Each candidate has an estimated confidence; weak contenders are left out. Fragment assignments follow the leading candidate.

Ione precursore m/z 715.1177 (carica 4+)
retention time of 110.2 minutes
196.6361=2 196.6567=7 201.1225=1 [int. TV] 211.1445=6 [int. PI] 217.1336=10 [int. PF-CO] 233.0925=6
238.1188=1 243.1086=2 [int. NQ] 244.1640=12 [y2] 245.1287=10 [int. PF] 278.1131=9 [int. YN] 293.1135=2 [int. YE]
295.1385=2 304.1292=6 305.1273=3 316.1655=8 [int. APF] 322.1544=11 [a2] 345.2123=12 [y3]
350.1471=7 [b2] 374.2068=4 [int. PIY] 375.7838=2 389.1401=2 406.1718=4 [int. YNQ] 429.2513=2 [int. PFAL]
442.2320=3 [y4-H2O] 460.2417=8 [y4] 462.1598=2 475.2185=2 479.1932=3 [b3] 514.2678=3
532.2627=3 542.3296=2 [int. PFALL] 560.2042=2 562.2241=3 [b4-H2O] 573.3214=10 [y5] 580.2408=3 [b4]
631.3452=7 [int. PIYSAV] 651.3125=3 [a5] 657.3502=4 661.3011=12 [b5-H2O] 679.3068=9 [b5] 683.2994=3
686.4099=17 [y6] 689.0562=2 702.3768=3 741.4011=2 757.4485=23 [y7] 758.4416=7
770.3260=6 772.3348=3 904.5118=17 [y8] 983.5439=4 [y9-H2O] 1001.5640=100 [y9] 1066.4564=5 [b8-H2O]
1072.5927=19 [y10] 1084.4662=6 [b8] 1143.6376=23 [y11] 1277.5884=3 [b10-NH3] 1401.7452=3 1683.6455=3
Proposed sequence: WYETVYNQPIYSAVAAPFALLDTPK (prob. 0.99)
Elemental formula: C137H197N29O38; Bonds covered: 15 of 24; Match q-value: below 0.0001; Protein's organism: Sordaria macrospora; Precursor neutral mass: 2856.442 Da; Stretches of unproven order: W1-Y2, Y6-Q8, P9-V14, P24-K25

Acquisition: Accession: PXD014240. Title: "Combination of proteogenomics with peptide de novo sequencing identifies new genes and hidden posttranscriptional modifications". Sample organism: Sordaria macrospora. The sample: strain: R19027 (wild type); genotype: wild type; genome: PRJNA391581; material: mycelium; time: 7 days; medium: BMM liquid medium; method: trypsin digestion, pH 8. The digesting enzyme was trypsin.